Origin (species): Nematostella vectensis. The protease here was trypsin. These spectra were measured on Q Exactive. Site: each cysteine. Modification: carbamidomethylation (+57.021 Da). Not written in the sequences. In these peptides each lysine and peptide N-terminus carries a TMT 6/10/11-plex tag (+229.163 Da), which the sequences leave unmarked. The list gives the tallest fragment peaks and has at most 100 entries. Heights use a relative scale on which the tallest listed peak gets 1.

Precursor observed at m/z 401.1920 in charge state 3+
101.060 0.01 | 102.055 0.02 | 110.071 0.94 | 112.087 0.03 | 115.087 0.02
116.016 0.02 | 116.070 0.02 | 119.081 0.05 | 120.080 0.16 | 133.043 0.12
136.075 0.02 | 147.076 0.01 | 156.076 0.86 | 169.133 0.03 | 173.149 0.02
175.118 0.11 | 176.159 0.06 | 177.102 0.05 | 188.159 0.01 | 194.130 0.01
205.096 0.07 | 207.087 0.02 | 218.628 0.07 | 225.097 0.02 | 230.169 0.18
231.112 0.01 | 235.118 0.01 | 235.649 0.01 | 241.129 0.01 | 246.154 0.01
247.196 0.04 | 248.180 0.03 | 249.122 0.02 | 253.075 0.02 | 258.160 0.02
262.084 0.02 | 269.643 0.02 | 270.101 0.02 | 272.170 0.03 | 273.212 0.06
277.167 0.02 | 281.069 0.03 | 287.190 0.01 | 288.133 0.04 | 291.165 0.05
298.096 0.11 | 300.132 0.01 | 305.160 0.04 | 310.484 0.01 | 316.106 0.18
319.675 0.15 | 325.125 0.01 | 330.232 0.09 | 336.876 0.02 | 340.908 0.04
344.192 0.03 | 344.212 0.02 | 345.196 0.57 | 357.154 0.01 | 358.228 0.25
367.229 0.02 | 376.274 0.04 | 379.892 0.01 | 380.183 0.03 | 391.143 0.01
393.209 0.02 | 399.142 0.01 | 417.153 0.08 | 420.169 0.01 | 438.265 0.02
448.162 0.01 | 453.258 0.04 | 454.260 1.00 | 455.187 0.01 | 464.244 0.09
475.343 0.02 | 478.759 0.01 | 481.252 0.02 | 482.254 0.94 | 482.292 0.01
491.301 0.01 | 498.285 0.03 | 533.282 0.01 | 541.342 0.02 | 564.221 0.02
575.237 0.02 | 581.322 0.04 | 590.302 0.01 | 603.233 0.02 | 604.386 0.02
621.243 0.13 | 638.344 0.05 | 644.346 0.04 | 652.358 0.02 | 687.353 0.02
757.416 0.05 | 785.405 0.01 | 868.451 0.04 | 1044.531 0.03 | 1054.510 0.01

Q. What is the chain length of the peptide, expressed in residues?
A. Length: 8 residues.

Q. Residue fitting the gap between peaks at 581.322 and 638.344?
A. The difference is 57.022, which corresponds to glycine (G), residue mass 57.021.

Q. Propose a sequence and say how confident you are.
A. DHVGFTCH
ID confidence: 99%

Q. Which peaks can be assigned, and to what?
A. a2 454.260, b2 482.254, immonium H 110.071, y1 156.076, b1 345.196, whole tag 230.169, y2 316.106, immonium F 120.080, b4^2+ 319.675, y5 621.243, immonium C(cam) 133.043, y2-18 298.096, b2-18 464.244, y3 417.153, int. GF 205.096, a5 757.416, int. GF-28 177.102, b4 638.344, b3^2+ 291.165, b3 581.322, b6-18 868.451, y4 564.221, y5-18 603.233, b5^2+ 393.209, int. TC 262.084, int. FT 249.122, int. FT-18 231.112, y3-18 399.142, b5 785.405